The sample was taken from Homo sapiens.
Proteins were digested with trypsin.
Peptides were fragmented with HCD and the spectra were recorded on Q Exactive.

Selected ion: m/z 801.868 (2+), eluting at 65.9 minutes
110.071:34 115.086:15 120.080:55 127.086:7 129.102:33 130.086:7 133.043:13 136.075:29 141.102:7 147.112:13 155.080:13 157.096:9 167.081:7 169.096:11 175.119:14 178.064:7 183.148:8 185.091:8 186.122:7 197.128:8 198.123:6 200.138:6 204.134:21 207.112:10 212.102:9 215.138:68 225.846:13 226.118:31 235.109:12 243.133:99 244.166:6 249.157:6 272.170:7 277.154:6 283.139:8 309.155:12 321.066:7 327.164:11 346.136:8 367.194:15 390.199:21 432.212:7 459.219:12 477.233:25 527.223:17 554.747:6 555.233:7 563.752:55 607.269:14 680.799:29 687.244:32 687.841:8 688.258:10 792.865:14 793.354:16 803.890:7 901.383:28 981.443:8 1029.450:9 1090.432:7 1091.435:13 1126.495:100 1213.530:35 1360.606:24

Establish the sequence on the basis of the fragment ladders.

Since the precursor at m/z 801.868 has charge 2+, its neutral mass is 1601.721 Da.

y series | from C-terminus | start H2O + H+ (19.018):
y1 147.112: +128.094 = K
y2 204.134: +57.022 = G
y3 367.194: +163.060 = Y
y4 527.223: +160.029 = C(+57.02)
y(n) 901.383: +374.160 = a gap of unknown composition
y(n) 1029.450: +128.067 = Q
y(n) 1126.495: +97.045 = P
y(n) 1213.530: +87.035 = S
y(n) 1360.606: +147.076 = F
Remaining mass between the last y ion and MH+: 242.12 = a gap that could be E + L/I, or K + N

b series from the N-terminal end, starting value H+ (1.007):
b2 243.133: +242.126 = a gap that could be E + L/I, or K + N
b3 390.199: +147.066 = F
b4 477.233: +87.034 = S

From these steps alone: (242.126 Da)FSPQ(374.160 Da)C[+57.0215]YGK.

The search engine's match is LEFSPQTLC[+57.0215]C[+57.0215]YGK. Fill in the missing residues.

LE weighs 242.127, for the gap of 242.126.
TLC[+57.0215] weighs 374.162, for the gap of 374.160.
Total: 1601.722 Da calculated, 1601.721 Da from the precursor.

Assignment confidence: 0.99
Peaks accounted for: [(120.080, "immonium F"), (129.102, "y_1-18"), (130.086, "y_1-17"), (133.043, "immonium C(cam)"), (136.075, "immonium Y"), (147.112, "y_1"), (157.096, "internal SP-28"), (167.081, "internal SP-18"), (185.091, "internal SP"), (186.122, "y_2-18"), (198.123, "internal PQ-28"), (204.134, "y_2"), (207.112, "internal FS-28"), (215.138, "a_2"), (226.118, "internal PQ"), (235.109, "internal FS"), (243.133, "b_2"), (309.155, "internal PQT-18"), (321.066, "internal C[+57.0215]C[+57.0215]"), (327.164, "internal PQT"), (367.194, "y_3"), (390.199, "b_3"), (459.219, "b_4-18"), (477.233, "b_4"), (527.223, "y_4"), (554.747, "y_9-18^2+"), (555.233, "y_9-17^2+"), (563.752, "y_9^2+"), (607.269, "y_10^2+"), (680.799, "y_11^2+"), (792.865, "prec-18^2+"), (793.354, "prec-17^2+"), (901.383, "y_7"), (1029.450, "y_8"), (1126.495, "y_9"), (1213.530, "y_10"), (1360.606, "y_11")]